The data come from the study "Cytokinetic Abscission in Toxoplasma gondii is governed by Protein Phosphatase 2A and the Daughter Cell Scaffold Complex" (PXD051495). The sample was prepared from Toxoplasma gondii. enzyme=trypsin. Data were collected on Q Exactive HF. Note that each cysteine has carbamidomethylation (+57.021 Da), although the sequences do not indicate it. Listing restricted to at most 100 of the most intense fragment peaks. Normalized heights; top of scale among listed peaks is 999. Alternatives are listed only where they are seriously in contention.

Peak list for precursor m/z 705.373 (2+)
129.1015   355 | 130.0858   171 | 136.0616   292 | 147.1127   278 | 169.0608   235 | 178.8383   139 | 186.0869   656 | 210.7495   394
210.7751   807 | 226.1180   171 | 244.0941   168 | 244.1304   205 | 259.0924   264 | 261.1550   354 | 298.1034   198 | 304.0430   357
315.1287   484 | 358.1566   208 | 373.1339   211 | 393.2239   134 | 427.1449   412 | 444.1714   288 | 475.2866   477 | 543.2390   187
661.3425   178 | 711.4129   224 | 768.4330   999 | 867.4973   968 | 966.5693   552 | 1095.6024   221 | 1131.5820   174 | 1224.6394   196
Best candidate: ANEEVVGHVTLNK (confidence 99%)
Modifications: none; Calculated monoisotopic mass: 1408.7310 Da; Residues the ladder does not order: A1-N2, H8-V9, T10-L11
Marked peaks: y1-H2O 129.1015 | y1-NH3 130.0858 | y1 147.1127 | b2-NH3 169.0608 | b2 186.0869 | int(NE) 244.0941 | y2-NH3 244.1304 | int(EE) 259.0924 | y2 261.1550 | b3-NH3 298.1034 | b3 315.1287 | int(EEV) 358.1566 | int(NEE) 373.1339 | int(VVGH) 393.2239 | b4-NH3 427.1449 | b4 444.1714 | y4 475.2866 | b5 543.2390 | y12-NH3^2+ 661.3425 | y6 711.4129 | y7 768.4330 | y8 867.4973 | y9 966.5693 | y10 1095.6024 | b11-H2O 1131.5820